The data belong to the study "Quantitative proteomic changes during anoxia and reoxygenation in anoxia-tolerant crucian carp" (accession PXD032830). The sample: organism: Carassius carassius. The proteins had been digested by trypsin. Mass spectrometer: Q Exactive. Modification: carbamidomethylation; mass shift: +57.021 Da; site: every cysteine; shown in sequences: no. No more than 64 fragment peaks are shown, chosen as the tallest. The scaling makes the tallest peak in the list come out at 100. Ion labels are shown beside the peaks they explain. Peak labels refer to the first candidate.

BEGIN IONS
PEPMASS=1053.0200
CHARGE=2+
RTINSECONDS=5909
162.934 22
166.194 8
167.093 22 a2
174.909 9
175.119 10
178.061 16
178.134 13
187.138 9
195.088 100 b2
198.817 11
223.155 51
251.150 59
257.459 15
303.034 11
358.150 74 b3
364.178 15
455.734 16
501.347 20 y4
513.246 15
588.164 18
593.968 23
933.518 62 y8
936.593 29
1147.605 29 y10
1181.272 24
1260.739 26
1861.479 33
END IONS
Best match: GHYTEGAELVDSVMDVVRK
How sure: very likely
Modifications: none
Elemental formula: C90H145N25O31S
Precursor mass error: -0.2 ppm
Share of listed intensity explained: 41%
Bonds covered: 5 of 18
Observed mass: 2104.025 Da
Residues the ladder does not order: G1-H2, T4-L9, V10-D11, S12-D15, V16-K19